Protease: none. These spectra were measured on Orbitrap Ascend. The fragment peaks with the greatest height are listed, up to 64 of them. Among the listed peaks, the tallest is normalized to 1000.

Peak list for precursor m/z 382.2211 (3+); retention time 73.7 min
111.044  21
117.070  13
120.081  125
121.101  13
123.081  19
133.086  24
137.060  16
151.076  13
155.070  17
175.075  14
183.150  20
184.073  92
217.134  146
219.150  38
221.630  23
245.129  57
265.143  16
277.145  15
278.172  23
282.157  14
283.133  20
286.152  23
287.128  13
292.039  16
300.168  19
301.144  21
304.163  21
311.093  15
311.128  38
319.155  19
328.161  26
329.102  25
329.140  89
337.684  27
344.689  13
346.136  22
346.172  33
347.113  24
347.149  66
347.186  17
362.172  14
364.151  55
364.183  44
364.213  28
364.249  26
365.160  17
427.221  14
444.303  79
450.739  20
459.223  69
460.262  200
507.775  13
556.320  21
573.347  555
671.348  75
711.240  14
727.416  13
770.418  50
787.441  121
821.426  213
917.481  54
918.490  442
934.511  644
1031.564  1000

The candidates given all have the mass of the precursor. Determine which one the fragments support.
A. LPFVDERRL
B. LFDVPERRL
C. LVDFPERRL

A, i.e. LPFVDERRL.

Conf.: 99%
Assigned peaks: y3 +RRL = 444.303; y4 +E = 573.347; y5++ +D = 344.689; y6 +V = 787.441; y7 +F = 934.511; y8 +P = 1031.564; y4-NH3 = 556.320; y4-H2O++ = 278.172; y5-NH3 = 671.348; y6-NH3 = 770.418; y7-NH3 = 917.481; y8-NH3++ = 507.775; a2 = 183.150; internal PF-CO = 217.134; internal PF = 245.129; internal ER = 286.152; internal FVD = 362.172; internal PFVD = 459.223; Imm-F = 120.081